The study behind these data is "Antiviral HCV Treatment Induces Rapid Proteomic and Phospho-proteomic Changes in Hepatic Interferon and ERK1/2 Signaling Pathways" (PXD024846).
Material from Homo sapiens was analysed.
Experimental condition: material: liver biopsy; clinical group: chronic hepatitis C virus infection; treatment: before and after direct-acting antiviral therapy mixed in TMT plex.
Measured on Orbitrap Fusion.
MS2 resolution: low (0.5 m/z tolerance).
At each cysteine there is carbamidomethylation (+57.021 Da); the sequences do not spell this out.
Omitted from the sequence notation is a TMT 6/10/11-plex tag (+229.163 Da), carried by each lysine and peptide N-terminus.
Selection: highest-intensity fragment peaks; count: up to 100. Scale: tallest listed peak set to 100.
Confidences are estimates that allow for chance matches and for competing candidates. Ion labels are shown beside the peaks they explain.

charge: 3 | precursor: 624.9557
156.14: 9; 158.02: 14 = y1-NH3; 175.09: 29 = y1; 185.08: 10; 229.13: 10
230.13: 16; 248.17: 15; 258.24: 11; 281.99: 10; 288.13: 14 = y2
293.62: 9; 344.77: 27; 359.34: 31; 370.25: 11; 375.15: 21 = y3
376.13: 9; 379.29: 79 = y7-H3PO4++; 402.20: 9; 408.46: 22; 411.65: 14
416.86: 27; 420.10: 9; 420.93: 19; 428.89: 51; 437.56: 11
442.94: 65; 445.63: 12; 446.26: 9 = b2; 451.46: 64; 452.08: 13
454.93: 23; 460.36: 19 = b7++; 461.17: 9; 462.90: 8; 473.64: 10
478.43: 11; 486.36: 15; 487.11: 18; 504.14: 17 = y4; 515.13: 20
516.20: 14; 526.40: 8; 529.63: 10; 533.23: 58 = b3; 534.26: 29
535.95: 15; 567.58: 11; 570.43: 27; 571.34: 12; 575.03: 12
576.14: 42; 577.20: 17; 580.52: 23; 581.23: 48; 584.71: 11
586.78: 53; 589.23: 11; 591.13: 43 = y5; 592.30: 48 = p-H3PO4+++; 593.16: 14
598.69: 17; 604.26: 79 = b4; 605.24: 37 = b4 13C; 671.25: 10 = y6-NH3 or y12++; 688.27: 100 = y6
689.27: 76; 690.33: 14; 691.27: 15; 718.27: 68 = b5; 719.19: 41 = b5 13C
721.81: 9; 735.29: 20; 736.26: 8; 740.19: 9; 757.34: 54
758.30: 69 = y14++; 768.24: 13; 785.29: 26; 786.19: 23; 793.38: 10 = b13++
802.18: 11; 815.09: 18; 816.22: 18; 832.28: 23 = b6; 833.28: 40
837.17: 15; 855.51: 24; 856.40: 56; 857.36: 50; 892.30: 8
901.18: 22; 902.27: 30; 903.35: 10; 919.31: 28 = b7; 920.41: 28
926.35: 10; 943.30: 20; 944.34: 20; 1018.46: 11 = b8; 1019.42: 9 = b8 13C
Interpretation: ESSANNSVS(ph)PSESLR, secure
PTMs: phosphorylation on S9
Formula: C69[13C]4H123N21[15N]O33P
Backbone bonds with an ion: 14 of 14
Protein's organism: Homo sapiens
Residues the ladder does not order: none